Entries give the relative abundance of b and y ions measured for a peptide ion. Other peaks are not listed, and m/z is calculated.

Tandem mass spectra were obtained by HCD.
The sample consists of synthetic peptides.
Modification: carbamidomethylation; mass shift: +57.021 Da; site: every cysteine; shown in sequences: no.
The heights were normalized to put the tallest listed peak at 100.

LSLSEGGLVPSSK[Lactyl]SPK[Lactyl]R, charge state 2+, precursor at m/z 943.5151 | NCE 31
175.119 , 9 <y1+>
201.123 , 9 <b2+>
314.207 , 3 <b3+>
375.235 , 1 <y2+>
401.239 , 2 <b4+>
472.288 , 5 <y3+>
515.780 , 4 <y8++>
559.320 , 4 <y4+>
565.314 , 1 <y9++>
587.304 , 1 <b6+>
644.325 , 5 <b7+>
678.878 , 2 <y12++>
756.401 , 1 <b15++>
757.409 , 3 <b8+>
759.436 , 2 <y5+>
846.468 , 4 <y6+>
856.477 , 1 <b9+>
933.500 , 1 <y7+>
1030.553 , 100 <y8+>
1129.621 , 15 <y9+>
1242.705 , 4 <y10+>
1299.727 , 5 <y11+>
1356.748 , 8 <y12+>
1414.742 , 1 <b14+>
1485.791 , 3 <y13+>
1572.823 , 3 <y14+>

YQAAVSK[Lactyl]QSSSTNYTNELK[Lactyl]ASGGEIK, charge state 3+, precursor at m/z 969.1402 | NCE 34
147.113 , 28 <y1+>
260.197 , 16 <y2+>
292.129 , 52 <b2+>
363.166 , 50 <b3+>
434.203 , 16 <b4+>
503.282 , 25 <y5+>
533.272 , 29 <b5+>
590.314 , 50 <y6+>
661.352 , 100 <y7+>
861.468 , 62 <y8+>
948.479 , 14 <b8+>
974.552 , 30 <y9+>
1217.637 , 25 <y11+>
1318.685 , 18 <y12+>

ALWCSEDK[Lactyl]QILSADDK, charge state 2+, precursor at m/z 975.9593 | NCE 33
147.113 , 19 <y1+>
185.128 , 17 <b2+>
262.140 , 55 <y2+>
371.208 , 15 <b3+>
377.167 , 33 <y3+>
448.204 , 33 <y4+>
535.236 , 100 <y5+>
648.320 , 73 <y6+>
761.404 , 38 <y7+>
889.463 , 16 <y8+>
1089.579 , 19 <y9+>
1204.606 , 20 <y10+>
1333.648 , 13 <y11+>
1420.680 , 38 <y12+>

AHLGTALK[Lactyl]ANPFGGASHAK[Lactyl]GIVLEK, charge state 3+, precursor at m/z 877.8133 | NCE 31
147.113 , 21 <y1+>
209.103 , 100 <b2+>
276.150 , 29 <b6++>
276.155 , 29 <y2+>
322.187 , 58 <b3+>
379.209 , 8 <b4+>
389.239 , 13 <y3+>
432.751 , 9 <b8++>
480.257 , 2 <b5+>
488.308 , 12 <y4+>
525.291 , 7 <b10++>
551.294 , 11 <b6+>
577.332 , 1 <y10++>
612.851 , 5 <y11++>
647.351 , 6 <b12++>
658.413 , 8 <y6+>
664.378 , 9 <b7+>
743.407 , 1 <y14++>
791.933 , 24 <y15++>
848.954 , 4 <y16++>
851.937 , 5 <b17++>
858.529 , 7 <y7+>
864.494 , 7 <b8+>
929.567 , 6 <y8+>
935.531 , 15 <b9+>
984.531 , 8 <y18++>
987.513 , 7 <b19++>
1016.024 , 1 <b20++>
1041.073 , 9 <y19++>
1049.574 , 10 <b10+>
1076.592 , 5 <y20++>
1122.100 , 6 <b22++>
1153.658 , 2 <y10+>
1178.642 , 1 <b23++>
1212.168 , 3 <y23++>
1243.164 , 1 <b24++>
1280.698 , 1 <y24++>
1478.775 , 2 <b15+>
1485.806 , 2 <y14+>
1582.859 , 17 <y15+>
1696.902 , 5 <y16+>

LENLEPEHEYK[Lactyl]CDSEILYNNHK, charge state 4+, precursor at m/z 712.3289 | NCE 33
147.113 , 28 <y1+>
243.134 , 87 <b2+>
284.172 , 14 <y2+>
338.164 , 5 <y5++>
357.177 , 58 <b3+>
394.706 , 10 <y6++>
398.215 , 14 <y3+>
451.248 , 5 <y7++>
470.261 , 9 <b4+>
512.258 , 29 <y4+>
559.285 , 7 <y9++>
675.321 , 100 <y5+>
788.405 , 96 <y6+>
901.489 , 34 <y7+>
1030.532 , 11 <y8+>
1117.564 , 14 <y9+>
1232.591 , 10 <y10+>
1254.564 , 8 <b10+>